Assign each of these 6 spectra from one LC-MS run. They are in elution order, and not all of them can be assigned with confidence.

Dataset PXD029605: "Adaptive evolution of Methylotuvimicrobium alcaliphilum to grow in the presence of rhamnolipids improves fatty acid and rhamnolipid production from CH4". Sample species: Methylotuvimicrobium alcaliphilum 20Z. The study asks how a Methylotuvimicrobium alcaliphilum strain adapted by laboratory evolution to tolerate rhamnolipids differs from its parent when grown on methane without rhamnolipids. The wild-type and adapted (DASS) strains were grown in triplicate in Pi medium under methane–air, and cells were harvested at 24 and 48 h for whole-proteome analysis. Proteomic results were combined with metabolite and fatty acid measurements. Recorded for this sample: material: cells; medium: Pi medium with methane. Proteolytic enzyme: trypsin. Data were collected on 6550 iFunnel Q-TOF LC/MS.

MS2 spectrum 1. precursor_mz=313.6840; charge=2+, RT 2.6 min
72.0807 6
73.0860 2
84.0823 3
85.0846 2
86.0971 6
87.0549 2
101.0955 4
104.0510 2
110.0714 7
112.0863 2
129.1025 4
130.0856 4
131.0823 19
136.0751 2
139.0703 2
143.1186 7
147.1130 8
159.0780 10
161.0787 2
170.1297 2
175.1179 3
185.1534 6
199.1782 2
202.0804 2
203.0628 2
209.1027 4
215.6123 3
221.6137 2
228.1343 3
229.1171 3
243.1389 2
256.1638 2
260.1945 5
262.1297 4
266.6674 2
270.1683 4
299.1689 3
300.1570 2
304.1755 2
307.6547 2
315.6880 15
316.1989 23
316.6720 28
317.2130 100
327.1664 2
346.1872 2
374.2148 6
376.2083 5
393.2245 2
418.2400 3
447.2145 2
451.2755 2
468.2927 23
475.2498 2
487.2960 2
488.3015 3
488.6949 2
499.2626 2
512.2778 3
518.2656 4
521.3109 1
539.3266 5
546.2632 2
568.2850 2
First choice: no confident match

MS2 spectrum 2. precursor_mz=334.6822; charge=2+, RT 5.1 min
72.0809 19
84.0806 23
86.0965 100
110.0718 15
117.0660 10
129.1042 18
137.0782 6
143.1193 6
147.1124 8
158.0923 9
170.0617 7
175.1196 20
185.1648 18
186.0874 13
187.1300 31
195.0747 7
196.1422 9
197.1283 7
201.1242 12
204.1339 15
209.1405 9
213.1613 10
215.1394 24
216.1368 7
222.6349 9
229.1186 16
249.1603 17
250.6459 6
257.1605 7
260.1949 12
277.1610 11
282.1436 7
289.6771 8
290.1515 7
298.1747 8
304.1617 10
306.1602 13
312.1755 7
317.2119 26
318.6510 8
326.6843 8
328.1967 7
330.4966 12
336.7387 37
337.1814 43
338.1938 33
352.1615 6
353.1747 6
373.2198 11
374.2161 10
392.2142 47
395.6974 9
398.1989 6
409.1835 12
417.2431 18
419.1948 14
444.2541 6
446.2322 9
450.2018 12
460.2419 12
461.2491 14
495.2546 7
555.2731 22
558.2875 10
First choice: unidentified

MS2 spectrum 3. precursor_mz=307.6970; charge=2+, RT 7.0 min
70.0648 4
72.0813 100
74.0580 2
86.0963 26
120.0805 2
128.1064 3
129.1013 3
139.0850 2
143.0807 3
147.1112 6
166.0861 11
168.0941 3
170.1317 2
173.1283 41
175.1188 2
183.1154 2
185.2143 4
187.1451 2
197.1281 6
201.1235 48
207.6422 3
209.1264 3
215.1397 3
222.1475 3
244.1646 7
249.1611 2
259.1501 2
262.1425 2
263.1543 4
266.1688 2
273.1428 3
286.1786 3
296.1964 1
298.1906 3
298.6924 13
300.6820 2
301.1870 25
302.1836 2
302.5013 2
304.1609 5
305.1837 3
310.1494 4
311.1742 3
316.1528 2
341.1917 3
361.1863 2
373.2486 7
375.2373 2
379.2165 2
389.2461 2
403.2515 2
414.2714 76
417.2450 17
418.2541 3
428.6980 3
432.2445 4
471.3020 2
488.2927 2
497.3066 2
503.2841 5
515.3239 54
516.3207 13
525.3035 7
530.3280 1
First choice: no reliable match

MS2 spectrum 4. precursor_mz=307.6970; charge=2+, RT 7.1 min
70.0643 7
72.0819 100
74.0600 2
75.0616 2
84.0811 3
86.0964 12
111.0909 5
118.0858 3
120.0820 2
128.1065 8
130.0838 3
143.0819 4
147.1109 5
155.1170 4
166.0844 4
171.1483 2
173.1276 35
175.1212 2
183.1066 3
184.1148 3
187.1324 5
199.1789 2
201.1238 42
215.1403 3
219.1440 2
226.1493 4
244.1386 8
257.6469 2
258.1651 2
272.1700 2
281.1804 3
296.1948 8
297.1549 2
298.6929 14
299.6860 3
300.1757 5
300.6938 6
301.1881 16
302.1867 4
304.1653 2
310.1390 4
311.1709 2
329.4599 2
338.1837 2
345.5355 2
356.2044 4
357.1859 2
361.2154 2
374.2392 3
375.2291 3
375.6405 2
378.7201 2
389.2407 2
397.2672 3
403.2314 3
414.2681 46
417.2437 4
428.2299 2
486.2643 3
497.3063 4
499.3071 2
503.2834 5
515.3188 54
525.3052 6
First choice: unknown

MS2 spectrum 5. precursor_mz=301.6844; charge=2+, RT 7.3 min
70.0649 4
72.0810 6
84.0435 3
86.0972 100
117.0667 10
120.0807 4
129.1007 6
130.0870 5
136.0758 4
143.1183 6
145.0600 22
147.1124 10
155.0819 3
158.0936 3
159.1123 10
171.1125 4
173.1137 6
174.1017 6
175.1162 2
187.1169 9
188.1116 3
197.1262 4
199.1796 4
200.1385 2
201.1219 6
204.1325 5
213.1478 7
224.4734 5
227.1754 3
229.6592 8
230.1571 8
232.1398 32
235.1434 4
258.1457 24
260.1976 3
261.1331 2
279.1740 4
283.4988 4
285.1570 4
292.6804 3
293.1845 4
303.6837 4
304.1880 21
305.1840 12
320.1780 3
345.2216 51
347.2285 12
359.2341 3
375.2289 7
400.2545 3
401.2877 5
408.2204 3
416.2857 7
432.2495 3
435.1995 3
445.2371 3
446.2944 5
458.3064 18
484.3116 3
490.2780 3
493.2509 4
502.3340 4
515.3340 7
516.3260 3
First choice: not identified

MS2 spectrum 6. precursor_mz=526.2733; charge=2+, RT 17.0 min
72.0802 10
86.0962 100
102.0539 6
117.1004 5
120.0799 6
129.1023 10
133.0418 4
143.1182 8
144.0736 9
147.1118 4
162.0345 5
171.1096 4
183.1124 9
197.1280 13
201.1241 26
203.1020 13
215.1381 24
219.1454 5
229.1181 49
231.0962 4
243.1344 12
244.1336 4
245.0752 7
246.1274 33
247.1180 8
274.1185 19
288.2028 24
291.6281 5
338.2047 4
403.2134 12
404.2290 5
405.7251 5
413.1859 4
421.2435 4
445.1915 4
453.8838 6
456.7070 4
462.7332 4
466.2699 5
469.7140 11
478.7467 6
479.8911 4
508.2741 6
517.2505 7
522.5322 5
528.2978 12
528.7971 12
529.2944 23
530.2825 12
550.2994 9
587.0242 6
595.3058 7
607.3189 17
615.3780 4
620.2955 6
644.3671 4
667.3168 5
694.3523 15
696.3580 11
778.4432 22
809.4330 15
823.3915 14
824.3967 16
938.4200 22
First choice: no confident match
Part of the spectrum fits: IDESGFDIR/2 at m/z 526.26, with 229.12 -> b2 | 288.20 -> y2 | 445.19 -> b4 | 550.30 -> y4 | 607.32 -> y5 | 694.35 -> y6 | 823.39 -> y7 | 938.42 -> y8